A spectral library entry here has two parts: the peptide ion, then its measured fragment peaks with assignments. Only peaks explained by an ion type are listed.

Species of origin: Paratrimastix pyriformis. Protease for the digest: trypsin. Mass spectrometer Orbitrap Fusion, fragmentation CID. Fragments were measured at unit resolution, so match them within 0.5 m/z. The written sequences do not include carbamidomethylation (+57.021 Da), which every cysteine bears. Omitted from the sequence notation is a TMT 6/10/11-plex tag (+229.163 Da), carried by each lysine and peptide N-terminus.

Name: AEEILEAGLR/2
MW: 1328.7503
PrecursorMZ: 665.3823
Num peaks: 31
301.4 107 b1+
328.3 63 y3-NH3+
345.3 30 y3+
399.3 90 y4-NH3+
402.4 61 a2+
416.3 890 y4+
417.3 46 y4+ isotope
430.3 211 b2+
528.3 26 y5-NH3+
531.3 73 a3+
545.3 66 y5+
559.3 436 b3+
560.1 29 b3+ isotope
644.4 120 a4+
656.4 217 p-H2O++
658.4 111 y6+
672.4 334 b4+
771.5 270 y7+
772.6 24 y7+ isotope
785.5 418 b5+
882.6 37 y8-H2O+
886.5 68 a6+
900.7 269 y8+
914.6 999 b6+
985.6 205 b7+
1011.6 21 y9-H2O+
1024.6 15 b8-H2O+
1029.7 260 y9+
1042.7 345 b8+
1155.7 109 b9+
1156.6 17 b9+ isotope
Confidence: secure